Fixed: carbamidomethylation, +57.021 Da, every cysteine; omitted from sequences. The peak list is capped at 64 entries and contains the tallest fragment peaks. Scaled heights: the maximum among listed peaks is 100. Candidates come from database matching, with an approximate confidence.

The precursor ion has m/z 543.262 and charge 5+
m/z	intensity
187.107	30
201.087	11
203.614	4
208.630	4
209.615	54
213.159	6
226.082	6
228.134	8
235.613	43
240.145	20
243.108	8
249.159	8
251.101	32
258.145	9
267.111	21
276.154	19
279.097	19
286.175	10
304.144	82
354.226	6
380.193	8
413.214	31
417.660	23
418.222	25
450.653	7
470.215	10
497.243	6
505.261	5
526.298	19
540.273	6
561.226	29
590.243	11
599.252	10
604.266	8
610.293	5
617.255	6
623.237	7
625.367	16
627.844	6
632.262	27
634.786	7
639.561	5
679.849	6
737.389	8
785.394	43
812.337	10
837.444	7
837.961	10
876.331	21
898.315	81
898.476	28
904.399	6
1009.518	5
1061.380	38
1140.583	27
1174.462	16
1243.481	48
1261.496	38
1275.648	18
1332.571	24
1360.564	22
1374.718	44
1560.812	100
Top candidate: RM[+15.9949]PCAEDYLSVVLNQLCVLHEK plus a sodium ion in place of a proton (+21.982 Da), site not determined, probability 0.85
Precursor neutral mass: 2711.274 Da
Labelled peaks:
187.107	30	int(SV)
201.087	11	unknown
203.614	4	unknown
208.630	4	unknown
209.615	54	unknown
213.159	6	int(VL)
226.082	6	unknown
228.134	8	int(LN)
235.613	43	unknown
240.145	20	b2-64
243.108	8	int(NQ)
249.159	8	unknown
251.101	32	int(DY-28)
258.145	9	y2-18
267.111	21	int(HE)
276.154	19	y2
279.097	19	int(DY)
286.175	10	int(SVV)
304.144	82	b2
354.226	6	unknown
380.193	8	int(LHE)
413.214	31	y3
417.660	23	unknown
418.222	25	unknown
450.653	7	unknown
470.215	10	unknown
497.243	6	unknown
505.261	5	y8-17^2
526.298	19	y4
540.273	6	unknown
561.226	29	b4
590.243	11	unknown
599.252	10	unknown
604.266	8	a5
610.293	5	unknown
617.255	6	unknown
623.237	7	unknown
625.367	16	y5
627.844	6	unknown
632.262	27	b5
634.786	7	unknown
639.561	5	unknown
679.849	6	unknown
737.389	8	unknown
785.394	43	y6
812.337	10	unknown
837.444	7	unknown
837.961	10	unknown
876.331	21	unknown
898.315	81	b7
898.476	28	y7
904.399	6	unknown
1009.518	5	y8-17
1061.380	38	b8
1140.583	27	y9
1174.462	16	b9
1243.481	48	b10-18
1261.496	38	b10
1275.648	18	unknown
1332.571	24	a11
1360.564	22	b11
1374.718	44	unknown
1560.812	100	unknown

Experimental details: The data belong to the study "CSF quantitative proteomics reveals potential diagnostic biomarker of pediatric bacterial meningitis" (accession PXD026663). Sample species: Homo sapiens. The sample: material: cerebrospinal fluid. Enzymatic digestion was performed using trypsin. Instrument: Q Exactive. Where isotope peaks gave a fragment's charge, it was converted to its singly charged m/z.